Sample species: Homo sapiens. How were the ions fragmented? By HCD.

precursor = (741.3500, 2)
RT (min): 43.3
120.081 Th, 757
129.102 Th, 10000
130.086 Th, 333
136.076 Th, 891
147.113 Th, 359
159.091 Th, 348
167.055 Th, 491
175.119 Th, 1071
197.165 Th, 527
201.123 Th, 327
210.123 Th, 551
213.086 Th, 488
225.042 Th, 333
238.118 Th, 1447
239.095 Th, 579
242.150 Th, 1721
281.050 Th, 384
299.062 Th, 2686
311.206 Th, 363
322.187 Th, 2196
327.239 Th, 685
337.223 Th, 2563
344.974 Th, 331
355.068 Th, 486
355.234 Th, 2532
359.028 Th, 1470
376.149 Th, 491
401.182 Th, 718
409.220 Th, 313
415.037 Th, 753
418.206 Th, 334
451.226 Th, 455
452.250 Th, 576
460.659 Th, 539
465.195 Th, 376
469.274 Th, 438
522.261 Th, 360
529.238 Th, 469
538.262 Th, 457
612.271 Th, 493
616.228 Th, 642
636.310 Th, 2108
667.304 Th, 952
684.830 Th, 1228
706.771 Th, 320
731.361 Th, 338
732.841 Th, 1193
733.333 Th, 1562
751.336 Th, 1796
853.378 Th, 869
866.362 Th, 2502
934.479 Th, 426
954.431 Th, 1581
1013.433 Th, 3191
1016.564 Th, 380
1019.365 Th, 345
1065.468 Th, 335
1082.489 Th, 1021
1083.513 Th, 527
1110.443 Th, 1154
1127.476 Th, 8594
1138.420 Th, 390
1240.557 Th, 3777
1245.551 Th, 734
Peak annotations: 175.119 [y(1)]; 322.187 [y(2)]; 451.226 [y(3)]; 522.261 [y(4)]; 636.310 [y(5)]; 751.336 [y(6)]; 866.362 [y(7)]; 1013.433 [y(8)]; 1127.476 [y(9)]; 1240.557 [y(10)]; 684.830 [y(11) 2+]; 242.150 [b(2)]; 355.234 [b(3)]; 469.274 [b(4)]; 1110.443 [y(9)-NH3]; 612.271 [y(10)-NH3 2+]; 337.223 [b(3)-H2O]; 452.250 [b(4)-NH3]; 327.239 [a(3)]; 732.841 [p-NH3 2+]; 120.081 [immonium F]
Candidate peptides: {"(+42.01)-AKINFDDNAEFR": "high"}
Share of listed intensity explained: 51%; Protein match: Succinate--CoA ligase [GDP-forming] subunit beta, mitochondrial (SUCLG2, Q96I99); Taxon: Homo sapiens; Neutral mass: 1480.685 Da